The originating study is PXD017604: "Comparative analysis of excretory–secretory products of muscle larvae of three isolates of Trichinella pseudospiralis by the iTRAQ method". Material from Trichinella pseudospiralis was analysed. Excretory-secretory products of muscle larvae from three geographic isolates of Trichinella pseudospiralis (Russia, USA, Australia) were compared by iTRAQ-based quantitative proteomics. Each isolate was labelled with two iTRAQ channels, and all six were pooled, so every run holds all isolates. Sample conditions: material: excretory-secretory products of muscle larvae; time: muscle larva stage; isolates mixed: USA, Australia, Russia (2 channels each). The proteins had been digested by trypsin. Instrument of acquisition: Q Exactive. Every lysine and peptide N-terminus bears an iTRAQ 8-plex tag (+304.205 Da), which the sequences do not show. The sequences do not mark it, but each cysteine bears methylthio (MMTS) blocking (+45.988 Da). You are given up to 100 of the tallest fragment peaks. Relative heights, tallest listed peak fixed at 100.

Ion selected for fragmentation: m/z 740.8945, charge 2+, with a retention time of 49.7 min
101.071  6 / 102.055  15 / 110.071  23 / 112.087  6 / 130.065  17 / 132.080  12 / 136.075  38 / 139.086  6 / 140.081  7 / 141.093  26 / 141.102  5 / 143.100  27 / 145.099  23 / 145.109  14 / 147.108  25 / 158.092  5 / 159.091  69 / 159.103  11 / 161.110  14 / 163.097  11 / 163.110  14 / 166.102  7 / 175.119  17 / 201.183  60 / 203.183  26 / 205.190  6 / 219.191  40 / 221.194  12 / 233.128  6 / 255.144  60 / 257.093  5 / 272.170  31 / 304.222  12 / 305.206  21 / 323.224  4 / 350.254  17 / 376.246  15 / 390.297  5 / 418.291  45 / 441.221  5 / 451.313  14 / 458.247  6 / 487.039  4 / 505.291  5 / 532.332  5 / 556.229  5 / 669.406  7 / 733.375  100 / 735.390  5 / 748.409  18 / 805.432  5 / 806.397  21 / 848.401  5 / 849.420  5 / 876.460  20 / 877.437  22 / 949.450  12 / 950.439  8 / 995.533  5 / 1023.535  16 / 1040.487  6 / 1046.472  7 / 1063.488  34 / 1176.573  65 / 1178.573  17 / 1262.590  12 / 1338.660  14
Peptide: LNTDGAFWPR
Confidence: 99%
Alternatives: -
Elemental formula: C61[13C]7H101N18[15N]O18
Theoretical neutral mass: 1479.7777 Da
Precursor mass error: -2.2 ppm
Matched intensity: 39%
Cleavages seen: 9 of 9
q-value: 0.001
Species: Trichinella pseudospiralis
Residues whose order the peaks leave open: none
Identified fragments: 112.087 -> R-NH3 immonium | 158.092 -> y1-NH3 | 159.091 -> W immonium | 175.119 -> y1 | 255.144 -> y2-NH3 | 272.170 -> y2 | 390.297 -> a1 | 418.291 -> b1 | 441.221 -> y3-NH3 | 458.247 -> y3 | 532.332 -> b2 | 733.375 -> y6 | 748.409 -> b4 | 805.432 -> b5 | 848.401 -> y7 | 876.460 -> b6 | 949.450 -> y8 | 1023.535 -> b7 | 1046.472 -> y9-NH3 | 1063.488 -> y9